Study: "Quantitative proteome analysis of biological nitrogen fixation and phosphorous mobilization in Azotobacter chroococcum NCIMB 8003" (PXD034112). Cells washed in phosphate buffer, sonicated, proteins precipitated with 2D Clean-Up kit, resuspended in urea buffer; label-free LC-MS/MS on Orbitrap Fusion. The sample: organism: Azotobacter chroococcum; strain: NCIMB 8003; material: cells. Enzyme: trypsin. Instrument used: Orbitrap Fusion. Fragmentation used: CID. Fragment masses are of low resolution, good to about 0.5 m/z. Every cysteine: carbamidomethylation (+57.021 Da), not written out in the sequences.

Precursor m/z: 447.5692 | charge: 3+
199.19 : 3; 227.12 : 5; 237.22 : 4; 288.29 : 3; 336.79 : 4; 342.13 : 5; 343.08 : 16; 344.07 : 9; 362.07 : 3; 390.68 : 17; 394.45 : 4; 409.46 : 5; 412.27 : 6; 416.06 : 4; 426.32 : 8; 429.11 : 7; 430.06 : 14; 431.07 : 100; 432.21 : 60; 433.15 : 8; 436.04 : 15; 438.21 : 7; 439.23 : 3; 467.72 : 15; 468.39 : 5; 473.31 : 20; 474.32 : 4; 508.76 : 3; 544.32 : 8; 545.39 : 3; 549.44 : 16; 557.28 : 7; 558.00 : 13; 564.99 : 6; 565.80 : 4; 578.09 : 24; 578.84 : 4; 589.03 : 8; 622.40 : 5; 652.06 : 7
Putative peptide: WGYFDKAGQLR
Certainty: 0.99
Other contenders: n/a
Mass error: +13.7 ppm
Matched intensity: 25%
Bond coverage: 8 of 10
Precursor neutral mass: 1339.686 Da
Stretches of unproven order: G8-Q9, L10-R11
Marked peaks: [(288.29, "y2"), (473.31, "y4"), (544.32, "y5"), (336.79, "y6²⁺"), (394.45, "y7²⁺"), (467.72, "y8²⁺"), (549.44, "y9²⁺"), (578.09, "y10²⁺"), (390.68, "b6-NH3²⁺ or b6-H2O²⁺"), (474.32, "y4 iso1"), (545.39, "y5 iso1")]